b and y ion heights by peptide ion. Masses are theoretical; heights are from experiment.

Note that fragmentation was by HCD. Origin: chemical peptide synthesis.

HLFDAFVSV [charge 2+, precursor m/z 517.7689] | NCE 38
118.086 49 y1+
205.118 100 y2+
251.150 67 b2+
398.219 15 b3+
513.246 34 b4+
584.283 82 b5+
731.351 62 b6+
830.420 3 b7+

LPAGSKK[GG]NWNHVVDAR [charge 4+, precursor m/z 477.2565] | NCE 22
211.144 7 b2+
246.156 20 y2+
280.164 2 y5++
282.181 1 b3+
348.693 1 y6++
361.183 2 y3+
449.902 5 b11+++
460.251 15 y4+
482.925 8 b12+++
523.274 1 y12+++
542.282 9 y13+++
554.290 10 b14+++
559.320 5 y5+
565.961 67 y14+++
598.312 100 y15+++
674.349 6 b11++
812.919 1 y13++

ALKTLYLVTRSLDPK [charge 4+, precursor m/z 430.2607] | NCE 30
147.113 14 y1+
185.128 3 b2+
244.166 100 y2+
313.223 2 b3+
408.732 1 y7++
414.271 4 b4+
458.267 5 y8++
514.809 5 y9++
527.355 11 b5+
596.340 2 y10++
690.419 12 b6+
703.406 1 y12++
786.461 11 b14++
803.503 2 b7+

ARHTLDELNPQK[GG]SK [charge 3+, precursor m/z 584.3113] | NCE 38
147.113 24 y1+
228.146 7 b2+
233.630 11 b4++
234.145 13 y2+
290.172 5 b5++
347.685 75 b6++
351.201 31 y5++
365.204 16 b3+
412.206 59 b7++
466.252 14 b4+
468.749 11 b8++
476.283 46 y3+
525.770 5 b9++
579.336 15 b5+
604.341 21 y4+
694.363 92 b6+
701.394 98 y5+
762.394 12 y12++
815.437 19 y6+
823.406 100 b7+
936.490 20 b8+
1050.533 24 b9+

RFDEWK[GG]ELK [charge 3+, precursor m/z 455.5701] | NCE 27
147.113 40 y1+
260.197 44 y2+
304.177 6 b2+
316.192 4 y4++
367.666 5 b5++
389.239 34 y3+
409.232 10 y5++
419.204 69 b3+
473.753 1 y6++
488.735 10 b6++
548.246 100 b4+
553.257 10 b7++
609.799 4 b8++
631.377 62 y4+
734.326 27 b5+
817.457 8 y5+
976.464 2 b6+
1105.506 3 b7+

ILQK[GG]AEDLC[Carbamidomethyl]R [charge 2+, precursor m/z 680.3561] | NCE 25
175.119 14 y1+
227.175 29 b2+
335.150 15 y2+
355.234 20 b3+
448.234 18 y3+
503.243 9 y7++
563.261 26 y4+
567.272 92 y8++
597.372 30 b4+
623.814 66 y9++
668.409 20 b5+
692.303 42 y5+
763.340 100 y6+
797.452 7 b6+
912.479 12 b7+
1005.478 85 y7+
1025.563 7 b8+
1133.537 48 y8+
1246.621 7 y9+

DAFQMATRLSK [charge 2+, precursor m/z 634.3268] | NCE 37
147.113 8 y1+
187.071 23 b2+
234.145 10 y2+
334.140 19 b3+
347.229 4 y3+
403.731 2 y7++
462.198 5 b4+
467.761 3 y8++
503.330 7 y4+
541.295 6 y9++
576.813 1 y10++
593.239 2 b5+
604.378 20 y5+
675.415 63 y6+
806.455 100 y7+
921.425 6 b8+
934.514 48 y8+
1034.509 2 b9+
1081.582 10 y9+
1121.541 2 b10+

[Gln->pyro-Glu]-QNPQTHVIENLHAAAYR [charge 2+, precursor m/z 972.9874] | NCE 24
175.119 26 y1+
338.182 25 y2+
409.219 29 y3+
451.194 10 b4+
480.257 37 y4+
551.294 40 y5+
552.241 15 b5+
688.353 44 y6+
689.300 56 b6+
697.370 40 y12++
747.894 37 y13++
788.369 85 b7+
801.437 11 y7+
860.450 76 y15++
901.453 51 b8+
915.480 40 y8+
1030.495 21 b9+
1044.522 57 y9+
1144.538 12 b10+
1157.606 100 y10+
1256.675 51 y11+
1393.734 32 y12+
1465.718 15 b13+